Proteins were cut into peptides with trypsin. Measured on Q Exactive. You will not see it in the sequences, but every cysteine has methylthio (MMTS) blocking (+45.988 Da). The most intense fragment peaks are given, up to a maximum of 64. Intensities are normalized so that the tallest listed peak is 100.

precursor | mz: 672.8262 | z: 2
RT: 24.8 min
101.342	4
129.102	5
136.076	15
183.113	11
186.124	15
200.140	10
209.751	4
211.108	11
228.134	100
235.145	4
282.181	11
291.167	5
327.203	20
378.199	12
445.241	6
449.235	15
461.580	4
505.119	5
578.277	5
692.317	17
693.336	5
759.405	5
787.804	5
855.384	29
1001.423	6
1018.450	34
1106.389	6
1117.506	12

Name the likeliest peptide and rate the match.
1) INVYYNEASGSK 0.99

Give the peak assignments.
228.13 = b2; 1018.45 = y9; 855.38 = y8; 327.20 = b3; 692.32 = y7; 449.24 = y5; 136.08 = imm Y; 378.20 = y4; 1117.51 = y10; 211.11 = b2-NH3; 200.14 = a2; 1001.42 = y9-NH3; 291.17 = y3; 578.28 = y6; 129.10 = y1-H2O

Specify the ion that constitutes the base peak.
The annotation at m/z 228.134 is b2, which stands for the first 2 residues (IN), charge 1+.

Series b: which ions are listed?
b2 and b3.

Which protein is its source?
Tubulin beta chain (LOC103517423, A0A1S3DFH4), residues 47 to 58 (other genes whose proteins hold it: 1).